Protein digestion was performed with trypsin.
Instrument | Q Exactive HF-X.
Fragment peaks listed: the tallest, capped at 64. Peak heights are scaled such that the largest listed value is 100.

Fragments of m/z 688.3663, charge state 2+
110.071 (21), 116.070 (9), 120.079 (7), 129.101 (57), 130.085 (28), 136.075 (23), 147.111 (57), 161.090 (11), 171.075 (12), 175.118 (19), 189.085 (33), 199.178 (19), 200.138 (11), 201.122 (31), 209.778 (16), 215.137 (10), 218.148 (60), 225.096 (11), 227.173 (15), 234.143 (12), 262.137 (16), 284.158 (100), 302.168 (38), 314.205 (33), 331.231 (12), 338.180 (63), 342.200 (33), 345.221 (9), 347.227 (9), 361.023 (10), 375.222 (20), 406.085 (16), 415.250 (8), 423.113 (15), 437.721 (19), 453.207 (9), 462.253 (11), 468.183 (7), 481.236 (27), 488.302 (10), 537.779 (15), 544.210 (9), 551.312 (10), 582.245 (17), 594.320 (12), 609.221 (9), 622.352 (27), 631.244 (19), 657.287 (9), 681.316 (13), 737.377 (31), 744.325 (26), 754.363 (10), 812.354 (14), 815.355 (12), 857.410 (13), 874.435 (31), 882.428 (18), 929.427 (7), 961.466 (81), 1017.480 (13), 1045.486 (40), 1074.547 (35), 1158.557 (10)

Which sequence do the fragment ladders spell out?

Neutral precursor mass: 1374.718 Da, from m/z 688.3663 at charge 2+.

y ions, from the C-terminus, starting at water plus a proton (19.018):
y1 147.111: +128.093 = K
y2 218.148: +71.037 = A
y3 331.231: +113.083 = L/I
y5 551.312: +220.081 = possibly G + Y
y6 622.352: +71.040 = A
y7 737.377: +115.025 = D
y8 874.435: +137.058 = H
y9 961.466: +87.031 = S
y10 1074.547: +113.081 = L/I
Step from the final y ion to the whole peptide (MH+): 301.18 = a gap of unknown composition

b ladder (N-terminus first), start = proton (1.007):
b2 189.085: +188.078 = possibly G + M, or S + T
b3 302.168: +113.083 = L/I
b4 415.250: +113.082 = L/I
b 754.363: +339.113 = a gap of unknown composition
b 882.428: +128.065 = possibly Q, or A + G
b 1045.486: +163.058 = Y
From the final b ion to the whole peptide (MH+ minus water): 312.23 = a gap of unknown composition

Joining the ladders at b 882.428 and y 551.312: 57.01 = G

From these steps alone: (188.078 Da)LLSHDAGYLAK. Any L could be I.

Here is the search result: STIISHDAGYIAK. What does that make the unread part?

ST accounts for the 188.078 gap (calc. 188.080).
The whole peptide comes to 1374.714 Da, against 1374.718 measured.

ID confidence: very strong
Peak annotations: imm H 110.071; y1-H2O 129.101; y1-NH3 130.085; imm Y 136.075; y1 147.111; a2 161.090; b2-H2O 171.075; b2 189.085; internal II-CO 199.178; y2-H2O 200.138; y2-NH3 201.122; internal TI 215.137; y2 218.148; internal SH 225.096; internal II 227.173; b3-H2O 284.158; b3 302.168; y3-NH3 314.205; y3 331.231; internal ISH 338.180; b4 415.250; y8^2 437.721; internal ISHD 453.207; y9^2 481.236; y10^2 537.779; y5 551.312; y11^2 594.320; y6 622.352; y7 737.377; b7 754.363; y8-NH3 857.410; y8 874.435; b9 882.428; y9 961.466; b10 1045.486; y10 1074.547